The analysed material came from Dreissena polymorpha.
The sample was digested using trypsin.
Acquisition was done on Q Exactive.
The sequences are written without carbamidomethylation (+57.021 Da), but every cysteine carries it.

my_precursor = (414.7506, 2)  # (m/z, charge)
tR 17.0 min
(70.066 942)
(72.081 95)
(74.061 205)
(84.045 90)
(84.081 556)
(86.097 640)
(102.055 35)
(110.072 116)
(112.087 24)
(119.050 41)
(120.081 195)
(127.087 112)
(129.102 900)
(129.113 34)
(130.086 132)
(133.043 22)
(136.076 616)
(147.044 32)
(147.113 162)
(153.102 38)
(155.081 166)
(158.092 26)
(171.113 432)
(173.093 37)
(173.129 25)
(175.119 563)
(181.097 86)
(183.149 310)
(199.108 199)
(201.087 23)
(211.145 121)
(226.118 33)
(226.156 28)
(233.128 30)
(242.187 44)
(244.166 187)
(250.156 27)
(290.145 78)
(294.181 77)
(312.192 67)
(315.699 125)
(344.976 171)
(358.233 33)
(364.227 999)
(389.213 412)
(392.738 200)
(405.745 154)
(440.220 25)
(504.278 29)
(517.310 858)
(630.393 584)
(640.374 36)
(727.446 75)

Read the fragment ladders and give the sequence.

Neutral mass 827.487 Da (precursor m/z 414.7506, 2+).

From the C-terminus, the y series, with water plus one proton (19.018) as its origin:
y1 175.119: +156.101 = R
y2 290.145: +115.026 = D
y3 389.213: +99.068 = V
y4 517.310: +128.097 = K
y5 630.393: +113.083 = L/I
y6 727.446: +97.053 = P
From the final y ion to the full peptide (MH+): 101.05 = T

b ions: N-terminus first, starting mass one proton (1.007):
b2 199.108: +198.101 = tentatively P + T, order unknown
b3 312.192: +113.084 = L/I

Peptide matched to the spectrum: TPLKVDR, computed mass 827.487 Da. Telling L from I takes more than these masses.

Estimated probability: 0.99
Peaks accounted for: 70.066: Imm-P | 72.081: Imm-V | 74.061: a1 | 84.081: Imm-K-NH3 | 86.097: Imm-L/I | 112.087: Imm-R-NH3 | 129.113: Imm-R | 158.092: y1-NH3 | 171.113: a2 | 175.119: y1 | 181.097: b2-H2O | 183.149: int PL-CO | 199.108: b2 | 211.145: int PL | 242.187: int LK | 250.156: y4-H2O++ | 290.145: y2 | 294.181: b3-H2O | 312.192: b3 | 315.699: y5++ | 364.227: y6++ | 389.213: y3 | 405.745: prec-H2O++ | 517.310: y4 | 630.393: y5 | 727.446: y6